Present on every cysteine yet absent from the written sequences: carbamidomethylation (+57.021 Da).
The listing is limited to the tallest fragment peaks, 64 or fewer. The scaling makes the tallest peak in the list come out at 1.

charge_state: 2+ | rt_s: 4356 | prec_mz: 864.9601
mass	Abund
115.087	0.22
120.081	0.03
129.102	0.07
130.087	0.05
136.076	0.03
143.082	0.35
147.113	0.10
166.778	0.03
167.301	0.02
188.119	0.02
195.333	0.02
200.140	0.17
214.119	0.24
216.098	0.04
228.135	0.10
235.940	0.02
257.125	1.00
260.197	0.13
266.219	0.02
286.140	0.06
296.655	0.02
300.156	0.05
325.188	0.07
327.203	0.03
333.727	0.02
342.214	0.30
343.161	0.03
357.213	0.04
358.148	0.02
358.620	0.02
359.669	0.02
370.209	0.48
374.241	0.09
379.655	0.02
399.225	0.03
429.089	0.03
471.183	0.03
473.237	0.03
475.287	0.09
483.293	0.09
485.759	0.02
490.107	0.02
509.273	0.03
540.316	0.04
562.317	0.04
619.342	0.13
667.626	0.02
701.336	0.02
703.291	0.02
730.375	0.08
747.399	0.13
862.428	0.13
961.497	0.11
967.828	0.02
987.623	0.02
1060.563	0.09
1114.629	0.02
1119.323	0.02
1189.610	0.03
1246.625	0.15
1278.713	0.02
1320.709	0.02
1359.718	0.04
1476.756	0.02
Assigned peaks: 257.125 is b2; 370.209 is b3; 143.082 is b1; 342.214 is a3; 115.087 is a1; 200.140 is int(NI-CO); 1246.625 is y12; 862.428 is y8; 619.342 is y6; 747.399 is y7; 260.197 is y2; 961.497 is y9; 228.135 is int(NI); 147.113 is y1; 483.293 is b4; 1060.563 is y10; 374.241 is y3; 475.287 is y4; 730.375 is y7-NH3; 129.102 is y1-H2O; 286.140 is int(GEV); 130.087 is y1-NH3; 300.156 is int(IGE); 1359.718 is y13; 540.316 is b5; 216.098 is int(TN); 357.213 is y3-NH3; 562.317 is y5; 343.161 is int(VDQ); 1189.610 is y11; 399.225 is int(IGEV)
Possible sequences: {"(carb)-VNIIGEVVDQGSTNLK": "99%"}
Calculated mass: 1727.9054 Da; Mass error: +0.2 ppm; Protein's organism: Homo sapiens; Precursor neutral mass: 1727.906 Da

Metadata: This sample is of Homo sapiens origin. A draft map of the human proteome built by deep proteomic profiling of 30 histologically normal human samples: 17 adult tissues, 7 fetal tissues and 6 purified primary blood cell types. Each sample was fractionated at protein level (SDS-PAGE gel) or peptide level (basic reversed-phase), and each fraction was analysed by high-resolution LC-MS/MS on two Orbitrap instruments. The protease here was trypsin. The data were collected using HCD fragmentation.